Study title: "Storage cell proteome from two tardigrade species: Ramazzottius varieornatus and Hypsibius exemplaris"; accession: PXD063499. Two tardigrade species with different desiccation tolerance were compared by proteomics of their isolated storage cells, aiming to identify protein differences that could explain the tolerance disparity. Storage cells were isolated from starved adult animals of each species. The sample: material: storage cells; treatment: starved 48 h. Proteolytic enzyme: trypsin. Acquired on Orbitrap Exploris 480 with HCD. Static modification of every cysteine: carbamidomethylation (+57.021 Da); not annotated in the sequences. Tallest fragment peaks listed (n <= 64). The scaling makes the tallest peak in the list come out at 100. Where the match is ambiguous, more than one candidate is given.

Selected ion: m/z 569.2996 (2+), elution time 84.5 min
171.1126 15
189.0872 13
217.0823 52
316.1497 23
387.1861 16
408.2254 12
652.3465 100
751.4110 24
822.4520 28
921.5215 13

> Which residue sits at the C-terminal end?
Lysine, i.e. K.

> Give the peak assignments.
* 408.2254 = y4
* 652.3465 = y6 +PF
* 751.4110 = y7 +V
* 822.4520 = y8 +A
* 921.5215 = y9 +V
* 217.0823 = b2 +TD
* 316.1497 = b3 +V
* 387.1861 = b4 +A
* 189.0872 = a2
* 171.1126 = internal VA

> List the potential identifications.
* TDVAVPFGGFK, very strong

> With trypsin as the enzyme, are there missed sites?
Missed sites: 0.